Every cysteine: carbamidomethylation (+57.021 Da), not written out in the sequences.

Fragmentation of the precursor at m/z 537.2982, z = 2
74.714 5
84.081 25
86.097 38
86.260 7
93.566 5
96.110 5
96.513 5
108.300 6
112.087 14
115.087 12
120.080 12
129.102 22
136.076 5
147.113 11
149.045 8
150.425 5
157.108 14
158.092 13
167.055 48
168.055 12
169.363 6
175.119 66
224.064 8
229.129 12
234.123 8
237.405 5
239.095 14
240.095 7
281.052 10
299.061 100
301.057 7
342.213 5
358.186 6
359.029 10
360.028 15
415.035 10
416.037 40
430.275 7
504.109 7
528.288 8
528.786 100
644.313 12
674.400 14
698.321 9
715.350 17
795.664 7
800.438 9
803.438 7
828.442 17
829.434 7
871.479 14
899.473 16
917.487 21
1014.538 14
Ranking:
1) RNELMALAR, probability 99%
Modifications: none | Molecular formula: C44H80N16O13S | Calculated mass: 1072.5811 Da | Explained intensity: 47% | Bonds covered: 7 of 8 | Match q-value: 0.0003 | Source protein: Stress response protein ish1 (ASPBRDRAFT_125142, A0A1L9UJN0) | Protein positions: 239-247 | Protein's organism: Aspergillus brasiliensis | Residues whose order the peaks leave open: L4-M5
Matched peaks:
parent-NH3++: 528.786
y1: 175.119
Imm-L/I: 86.097
y8: 917.487
b6: 715.350
b7: 828.442
b8: 899.473
y1-H2O: 157.108
y6: 674.400
a8: 871.479
Imm-R-NH3: 112.087
y1-NH3: 158.092
b5: 644.313
y2-NH3: 229.129
b6-NH3: 698.321
a7: 800.438
parent-H2O++: 528.288
y4: 430.275
y7: 803.438
b6++: 358.186
y3-NH3: 342.213

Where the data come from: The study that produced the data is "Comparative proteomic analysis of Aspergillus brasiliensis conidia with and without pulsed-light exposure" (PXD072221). Source species: Aspergillus brasiliensis CBS 101740. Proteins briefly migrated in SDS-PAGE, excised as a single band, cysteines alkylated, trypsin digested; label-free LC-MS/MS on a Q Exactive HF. Conditions of this sample: strain: CBS 101740; material: conidia; treatment: pulsed light; dose: 1.24 J/cm2. Digested with trypsin. The experiment used Q Exactive HF as its mass spectrometer.